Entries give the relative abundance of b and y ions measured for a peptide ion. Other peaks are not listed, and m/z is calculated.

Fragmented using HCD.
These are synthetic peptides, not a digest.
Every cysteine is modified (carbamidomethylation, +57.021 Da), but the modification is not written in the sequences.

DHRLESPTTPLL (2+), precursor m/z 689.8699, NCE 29
• 132.102	6 (y1)
• 245.186	12 (y2)
• 253.093	4 (b2)
• 342.239	100 (y3)
• 369.680	2 (b6++)
• 409.194	3 (b3)
• 418.206	2 (b7++)
• 443.286	10 (y4)
• 468.730	7 (b8++)
• 519.254	19 (b9++)
• 522.278	2 (b4)
• 567.781	12 (b10++)
• 624.323	15 (b11++)
• 641.387	5 (y6)
• 651.321	10 (b5)
• 738.353	11 (b6)
• 936.453	8 (b8)
• 1037.501	53 (b9)
• 1126.647	2 (y10)
• 1247.638	2 (b11)

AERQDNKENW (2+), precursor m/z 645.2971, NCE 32
• 201.087	9 (b2)
• 205.097	37 (y1)
• 319.140	46 (y2)
• 357.188	23 (b3)
• 421.709	9 (b7++)
• 448.183	6 (y3)
• 485.247	9 (b4)
• 486.231	83 (b8++)
• 543.252	97 (b9++)
• 545.257	11 (y8++)
• 576.278	9 (y4)
• 600.274	100 (b5)
• 690.321	9 (y5)
• 714.317	74 (b6)
• 842.411	91 (b7)
• 971.454	83 (b8)
• 1085.497	11 (b9)

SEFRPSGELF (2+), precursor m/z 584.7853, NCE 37
• 166.086	54 (y1)
• 217.082	11 (b2)
• 279.170	10 (y2)
• 364.150	1 (b3)
• 445.704	2 (b8++)
• 520.251	17 (b4)
• 649.319	2 (y6)
• 704.336	2 (b6)
• 761.358	13 (b7)
• 805.420	3 (y7)
• 890.400	100 (b8)
• 952.489	10 (y8)
• 1003.484	9 (b9)

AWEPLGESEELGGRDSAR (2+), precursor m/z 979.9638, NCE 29
• 175.119	14 (y1)
• 246.156	2 (y2)
• 258.124	17 (b2)
• 333.188	38 (y3)
• 387.166	4 (b3)
• 448.215	4 (y4)
• 545.268	2 (y10++)
• 588.784	15 (y11++)
• 681.816	4 (y13++)
• 718.359	3 (y7)
• 783.367	5 (b7)
• 786.884	100 (y15++)
• 831.443	8 (y8)
• 851.406	11 (y16++)
• 944.445	7 (y17++)
• 960.486	5 (y9)
• 1128.484	3 (b10)
• 1176.560	6 (y11)
• 1241.568	2 (b11)
• 1572.761	5 (y15)
• 1626.740	18 (b15)
• 1701.804	3 (y16)

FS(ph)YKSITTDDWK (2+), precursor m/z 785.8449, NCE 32
• 147.113	20 (y1)
• 333.192	70 (y2)
• 448.219	20 (y3)
• 547.280	9 (y9++)
• 563.246	9 (y4)
• 664.294	13 (y5)
• 765.341	44 (y6)
• 878.425	29 (y7)
• 965.457	100 (y8)
• 1093.552	26 (y9)

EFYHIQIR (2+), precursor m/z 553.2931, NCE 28
• 175.119	21 (y1)
• 277.118	34 (b2)
• 288.203	12 (y2)
• 333.706	87 (y5++)
• 415.238	96 (y6++)
• 416.262	59 (y3)
• 440.182	3 (b3)
• 488.772	35 (y7++)
• 529.346	100 (y4)
• 577.241	20 (b4)
• 666.405	82 (y5)
• 690.325	8 (b5)
• 818.383	5 (b6)
• 829.468	53 (y6)
• 931.467	4 (b7)
• 976.536	1 (y7)